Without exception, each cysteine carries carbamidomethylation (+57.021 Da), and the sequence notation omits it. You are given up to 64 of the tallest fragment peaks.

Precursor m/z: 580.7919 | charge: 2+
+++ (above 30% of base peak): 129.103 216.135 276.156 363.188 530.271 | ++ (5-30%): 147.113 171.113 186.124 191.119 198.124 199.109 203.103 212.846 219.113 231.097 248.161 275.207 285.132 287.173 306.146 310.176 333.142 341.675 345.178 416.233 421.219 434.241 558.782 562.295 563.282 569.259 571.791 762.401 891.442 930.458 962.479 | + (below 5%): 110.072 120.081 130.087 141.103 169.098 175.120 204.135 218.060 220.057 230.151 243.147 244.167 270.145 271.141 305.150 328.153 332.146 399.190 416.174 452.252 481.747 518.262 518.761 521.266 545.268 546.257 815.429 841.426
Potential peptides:
  TPAETQEEKK - high
Modified residues: none; Chemical formula: C48H81N13O20; Calculated mass: 1159.5721 Da; Precursor mass error: -2.4 ppm; Explained intensity: 28%; Protein: Ras-related protein Rab-25 (rab25b, Q4KME3); Position in protein: 195-204; Protein's organism: Danio rerio; Observed mass: 1159.569 Da
Peak labels:
y1-H2O	129.103
y1-NH3	130.087
y1	147.113
a2	171.113
b2	199.109
b3	270.145
y2	275.207
b4	399.190
y8 2+	481.747
y9-H2O 2+	521.266
y9 2+	530.271
p-H2O 2+	571.791
y6	762.401
y7	891.442
y8	962.479

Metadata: Sample organism: Danio rerio. Sample conditions: material: gastrointestinal tract. Digestion: trypsin. Instrument: Q Exactive HF; fragmentation: HCD.